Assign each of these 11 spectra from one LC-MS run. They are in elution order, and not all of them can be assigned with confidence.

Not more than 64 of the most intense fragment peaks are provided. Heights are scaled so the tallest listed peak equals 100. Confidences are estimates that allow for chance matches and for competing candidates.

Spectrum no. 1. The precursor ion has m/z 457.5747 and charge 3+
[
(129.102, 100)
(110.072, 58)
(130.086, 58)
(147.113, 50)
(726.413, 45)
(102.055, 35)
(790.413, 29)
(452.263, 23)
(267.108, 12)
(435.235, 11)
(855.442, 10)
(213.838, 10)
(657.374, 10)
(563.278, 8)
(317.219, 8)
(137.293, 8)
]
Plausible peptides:
1. KSVHEPM[+15.9949]QTGIK (prob. 0.90)
Precursor error: -0.1 ppm | Residues the ladder does not order: K1-H4, P6-T9, G10-I11
Assignments: 102.055 E immonium, 110.072 H immonium, 129.102 y1-H2O, 130.086 y1-NH3, 147.113 y1, 267.108 internal HE, 317.219 y3, 435.235 b4-NH3, 452.263 b4, 726.413 y7-CH4SO, 790.413 y7

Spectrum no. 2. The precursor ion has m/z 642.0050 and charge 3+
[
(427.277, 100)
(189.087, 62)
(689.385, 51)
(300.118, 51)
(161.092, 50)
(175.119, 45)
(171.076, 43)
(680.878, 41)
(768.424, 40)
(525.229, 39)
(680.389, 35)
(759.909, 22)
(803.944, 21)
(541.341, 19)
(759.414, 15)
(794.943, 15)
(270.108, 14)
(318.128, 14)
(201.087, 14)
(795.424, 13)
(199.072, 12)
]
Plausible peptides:
1. TSEASAPSGPADRRPVAVR (prob. 0.90)
Precursor error: +0.5 ppm | Residues the ladder does not order: T1-S2, S5-A6, P7-D12, P15-V18
Assignments: 161.092 a2, 171.076 b2-H2O, 175.119 y1, 189.087 b2, 201.087 internal EA, 300.118 b3-H2O, 318.128 b3, 427.277 y7^2, 525.229 internal PSGPAD, 541.341 y5, 680.389 y13-H2O^2, 680.878 y13-NH3^2, 689.385 y13^2, 759.414 y15-H2O^2, 759.909 y15-NH3^2, 768.424 y15^2, 794.943 y16-H2O^2, 795.424 y16-NH3^2, 803.944 y16^2

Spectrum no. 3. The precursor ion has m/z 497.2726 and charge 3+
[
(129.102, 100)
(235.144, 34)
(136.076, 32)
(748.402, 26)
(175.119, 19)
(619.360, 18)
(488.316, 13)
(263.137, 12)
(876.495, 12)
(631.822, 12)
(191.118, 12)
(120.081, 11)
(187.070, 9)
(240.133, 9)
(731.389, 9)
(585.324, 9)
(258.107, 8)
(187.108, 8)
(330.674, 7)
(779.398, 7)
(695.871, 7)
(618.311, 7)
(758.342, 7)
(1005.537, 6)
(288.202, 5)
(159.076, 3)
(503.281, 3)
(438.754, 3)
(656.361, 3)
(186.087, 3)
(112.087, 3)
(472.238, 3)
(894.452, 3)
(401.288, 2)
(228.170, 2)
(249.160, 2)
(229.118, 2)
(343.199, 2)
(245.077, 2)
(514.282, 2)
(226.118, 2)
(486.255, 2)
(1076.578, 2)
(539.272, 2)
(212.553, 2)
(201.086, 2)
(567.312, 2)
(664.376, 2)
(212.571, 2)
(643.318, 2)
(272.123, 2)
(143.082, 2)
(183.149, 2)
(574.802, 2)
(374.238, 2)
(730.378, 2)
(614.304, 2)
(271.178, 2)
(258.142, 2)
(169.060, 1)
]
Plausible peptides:
1. VKDAAEKEMSLIR (prob. 0.99)
Precursor error: -0.7 ppm | Residues the ladder does not order: none
Assignments: 112.087 R-NH3 immonium, 175.119 y1, 228.170 b2, 258.107 internal DAA, 271.178 y2-NH3, 272.123 internal AAE, 288.202 y2, 343.199 b3, 401.288 y3, 438.754 y7^2, 488.316 y4, 619.360 y5, 631.822 y11^2, 695.871 y12^2, 748.402 y6, 876.495 y7, 1005.537 y8, 1076.578 y9

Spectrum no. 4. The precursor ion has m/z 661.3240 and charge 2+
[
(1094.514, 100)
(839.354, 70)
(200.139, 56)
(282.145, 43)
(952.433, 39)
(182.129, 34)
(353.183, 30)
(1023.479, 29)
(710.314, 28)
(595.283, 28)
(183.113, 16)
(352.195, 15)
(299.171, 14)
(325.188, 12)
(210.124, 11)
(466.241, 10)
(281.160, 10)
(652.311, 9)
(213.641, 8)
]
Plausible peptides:
1. QVAAIEDEYAGR (prob. 0.99)
Precursor error: +1.9 ppm | Residues the ladder does not order: Q1-V2, Y9-R12
Assignments: 200.139 a2, 210.124 b2-H2O, 281.160 b3-H2O, 282.145 b3-NH3, 299.171 b3, 352.195 b4-H2O, 353.183 b4-NH3, 466.241 y4, 595.283 y5, 652.311 precursor-H2O^2, 710.314 y6, 839.354 y7, 952.433 y8, 1023.479 y9, 1094.514 y10

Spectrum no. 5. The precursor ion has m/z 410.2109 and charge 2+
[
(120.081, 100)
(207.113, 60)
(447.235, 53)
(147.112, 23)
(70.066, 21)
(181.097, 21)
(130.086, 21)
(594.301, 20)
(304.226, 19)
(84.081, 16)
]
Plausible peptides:
1. QPFGGWK (prob. 0.99)
Precursor error: -0.3 ppm | Residues the ladder does not order: Q1-P2, G4-W6
Assignments: 70.066 P immonium, 84.081 K-NH3 immonium, 120.081 F immonium, 130.086 y1-NH3, 147.112 y1, 447.235 y4, 594.301 y5

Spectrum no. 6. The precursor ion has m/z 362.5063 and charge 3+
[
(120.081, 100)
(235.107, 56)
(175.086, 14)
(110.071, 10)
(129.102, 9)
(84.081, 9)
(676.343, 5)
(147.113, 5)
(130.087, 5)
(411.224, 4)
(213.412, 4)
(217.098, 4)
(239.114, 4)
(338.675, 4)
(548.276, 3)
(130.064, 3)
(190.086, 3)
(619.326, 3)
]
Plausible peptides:
1. DFFGAHTYK (prob. 0.99)
Precursor error: -0.7 ppm | Residues the ladder does not order: D1-F3, T7-Y8
Assignments: 84.081 K-NH3 immonium, 110.071 H immonium, 120.081 F immonium, 129.102 y1-H2O, 130.087 y1-NH3, 147.113 y1, 235.107 a2, 239.114 internal HT, 338.675 y6^2, 411.224 y3, 548.276 y4, 619.326 y5, 676.343 y6

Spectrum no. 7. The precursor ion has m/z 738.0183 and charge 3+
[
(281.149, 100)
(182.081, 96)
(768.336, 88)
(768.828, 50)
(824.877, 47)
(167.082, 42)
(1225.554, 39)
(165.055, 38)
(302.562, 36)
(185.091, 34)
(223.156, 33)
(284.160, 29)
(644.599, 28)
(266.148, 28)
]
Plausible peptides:
1. GPDTEEKPHDETAQLPSVVY (prob. 0.60)
Assignments: 167.082 internal PS-H2O, 182.081 y1, 185.091 internal PS, 266.148 internal PSV-H2O, 281.149 y2, 284.160 internal PSV, 768.336 b14^2, 824.877 b15^2

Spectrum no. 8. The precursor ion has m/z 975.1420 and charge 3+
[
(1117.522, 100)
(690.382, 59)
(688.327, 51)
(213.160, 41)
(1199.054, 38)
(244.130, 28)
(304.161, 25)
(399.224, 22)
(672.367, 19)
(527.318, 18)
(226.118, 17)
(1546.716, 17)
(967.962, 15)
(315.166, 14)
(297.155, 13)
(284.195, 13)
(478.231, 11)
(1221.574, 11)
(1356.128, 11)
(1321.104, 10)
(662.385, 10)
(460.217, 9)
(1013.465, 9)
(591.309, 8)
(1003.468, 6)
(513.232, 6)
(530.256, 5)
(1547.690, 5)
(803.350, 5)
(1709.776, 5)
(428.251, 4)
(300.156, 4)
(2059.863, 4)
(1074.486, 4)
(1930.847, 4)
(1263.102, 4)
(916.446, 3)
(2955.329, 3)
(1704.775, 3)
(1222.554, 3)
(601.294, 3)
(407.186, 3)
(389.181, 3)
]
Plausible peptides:
1. VLADKYPSDTNVQRDFASIDSAPEER (prob. 0.99)
Precursor error: +1.6 ppm | Residues the ladder does not order: V1-L2, P7-D9, T10-D15, F16-A17, S18-I19, P23-E24, E25-R26
Assignments: 213.160 b2, 244.130 internal DK, 284.195 b3, 300.156 internal LAD, 304.161 y2, 315.166 internal ADK, 399.224 b4, 428.251 internal LADK, 478.231 internal ADKY, 513.232 y4-NH3, 527.318 b5, 530.256 y4, 601.294 y5, 662.385 a6, 672.367 b6-H2O, 688.327 y6, 690.382 b6, 803.350 y7, 967.962 y17^2, 1003.468 y9, 1117.522 y20^2, 1199.054 y21^2, 1221.574 y11, 1263.102 y22^2, 1356.128 y24^2

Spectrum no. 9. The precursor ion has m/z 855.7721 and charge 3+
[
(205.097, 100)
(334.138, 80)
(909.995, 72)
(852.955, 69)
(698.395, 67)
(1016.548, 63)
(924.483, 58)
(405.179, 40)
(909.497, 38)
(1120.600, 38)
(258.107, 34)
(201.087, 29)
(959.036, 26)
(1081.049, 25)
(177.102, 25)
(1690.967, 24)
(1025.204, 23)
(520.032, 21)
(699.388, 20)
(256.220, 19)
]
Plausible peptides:
1. FGEAEDVLAVEERPVPEPAAGQVR (prob. 0.90)
Precursor error: +2.9 ppm | Residues the ladder does not order: F1-G2, A9-R13, P14-V15, P16-E17, P18-R24
Assignments: 177.102 a2, 201.087 internal EA, 205.097 b2, 258.107 internal GEA, 334.138 b3, 405.179 b4, 698.395 y7, 852.955 y16^2, 909.497 y17^2, 909.995 y17^2 isotope, 924.483 y9, 959.036 y18^2, 1016.548 y19^2, 1081.049 y20^2, 1120.600 y11

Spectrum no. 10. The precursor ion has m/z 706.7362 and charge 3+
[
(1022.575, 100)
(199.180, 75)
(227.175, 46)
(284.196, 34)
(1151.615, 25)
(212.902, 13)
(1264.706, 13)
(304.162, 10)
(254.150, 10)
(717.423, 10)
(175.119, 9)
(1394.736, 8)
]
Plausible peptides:
1. LLGVASLAELEPAHVTQLTR (prob. 0.90)
Precursor error: +1.1 ppm | Residues the ladder does not order: V4-L10, P12-A13, V15-T19
Assignments: 175.119 y1, 199.180 a2, 227.175 b2, 284.196 b3, 717.423 y6, 1022.575 y9, 1151.615 y10, 1264.706 b13

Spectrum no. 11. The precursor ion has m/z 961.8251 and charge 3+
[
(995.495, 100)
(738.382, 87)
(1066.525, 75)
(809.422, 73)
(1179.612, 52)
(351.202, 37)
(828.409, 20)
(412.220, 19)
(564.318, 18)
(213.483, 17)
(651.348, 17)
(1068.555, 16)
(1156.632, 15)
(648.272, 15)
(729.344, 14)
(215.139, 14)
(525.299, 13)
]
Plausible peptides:
1. STFNNTIVSITDPSGAVIAWASSGGVGFK (prob. 0.90)
Precursor error: +2.9 ppm | Residues the ladder does not order: S1-V17, G24-V26, G27-K29
Assignments: 215.139 internal TI, 351.202 y3, 412.220 internal PSGAV, 564.318 y6, 648.272 b6-NH3, 651.348 y7, 738.382 y8, 809.422 y9, 995.495 y10, 1066.525 y11, 1179.612 y12

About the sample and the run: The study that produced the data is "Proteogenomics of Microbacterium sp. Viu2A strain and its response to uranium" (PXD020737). Sample species: Microbacterium sp. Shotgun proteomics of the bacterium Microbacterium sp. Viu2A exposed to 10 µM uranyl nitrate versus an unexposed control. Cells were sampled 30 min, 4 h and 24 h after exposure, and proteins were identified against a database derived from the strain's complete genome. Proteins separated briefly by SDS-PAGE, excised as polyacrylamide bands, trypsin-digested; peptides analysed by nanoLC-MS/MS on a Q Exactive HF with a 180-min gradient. Experimental condition: strain: Viu2A. The proteins were cleaved with trypsin. Analysis was carried out on Q Exactive HF.